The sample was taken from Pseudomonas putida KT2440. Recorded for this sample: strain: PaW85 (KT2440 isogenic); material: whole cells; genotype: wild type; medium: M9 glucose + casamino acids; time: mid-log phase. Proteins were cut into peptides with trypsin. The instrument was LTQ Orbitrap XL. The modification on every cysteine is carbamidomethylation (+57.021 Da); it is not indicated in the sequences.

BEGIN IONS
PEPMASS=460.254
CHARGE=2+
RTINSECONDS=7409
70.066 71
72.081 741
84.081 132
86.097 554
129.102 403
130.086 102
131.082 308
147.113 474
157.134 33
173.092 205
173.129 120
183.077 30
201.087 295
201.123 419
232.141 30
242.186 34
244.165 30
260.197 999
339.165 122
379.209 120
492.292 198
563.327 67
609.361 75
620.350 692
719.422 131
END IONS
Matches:
#1 EAVGALFGR (0.99)
Modifications: none
Matched intensity: 50%
Bond coverage: 6 of 8
Precursor neutral mass: 918.493 Da
Order taken from the database: E1-A2, G8-R9
Ion assignments: 232.141 [y2+]; 379.209 [y3+]; 492.292 [y4+]; 563.327 [y5+]; 620.350 [y6+]; 719.422 [y7+]; 201.087 [b2+]; 183.077 [b2-H2O+]; 339.165 [b4-H2O+]; 173.092 [a2+]; 72.081 [imm(V)]; 86.097 [imm(L/I)]